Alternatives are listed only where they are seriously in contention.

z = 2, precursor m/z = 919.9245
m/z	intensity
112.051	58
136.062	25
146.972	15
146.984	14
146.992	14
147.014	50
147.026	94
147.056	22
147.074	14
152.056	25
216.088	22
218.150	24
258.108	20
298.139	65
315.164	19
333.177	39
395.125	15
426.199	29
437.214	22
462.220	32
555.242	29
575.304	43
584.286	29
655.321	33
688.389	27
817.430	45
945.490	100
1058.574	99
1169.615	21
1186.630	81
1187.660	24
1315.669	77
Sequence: S(ph)LDQEQLQELLEDAK - firm
Mods: phosphorylation on S1
Molecular formula: C74H124N19O33P
Monoisotopic mass: 1837.8347 Da
Mass error: -0.1 ppm
Share of listed intensity explained: 61%
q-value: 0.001
From protein: Centrosomal protein of 135 kDa (A0A913XK14)
Residues: 1056-1070
Taxon: Exaiptasia diaphana
Order not shown by the fragments: S1-Q4, A14-K15
Fragment assignments:
y8+ 945.490
y9+ 1058.574
y10+ 1186.630
y11+ 1315.669
b3-H3PO4+ 298.139
y7+ 817.430
y5+ 575.304
y3+ 333.177
y4+ 462.220
b4-H3PO4+ 426.199
b5-H3PO4+ 555.242
y6+ 688.389
y2+ 218.150
y10-NH3+ 1169.615
internal QE 258.108
y3-H2O+ 315.164

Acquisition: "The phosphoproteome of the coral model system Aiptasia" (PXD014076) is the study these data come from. The specimen is from Exaiptasia diaphana. Conditions of this sample: material: whole anemones; extract: TiO2 phosphopeptide enrichment after high pH fractionation. Digestion of the proteins employed trypsin. Processing: isotope clusters collapsed and converted to charge 1; other peaks left as measured.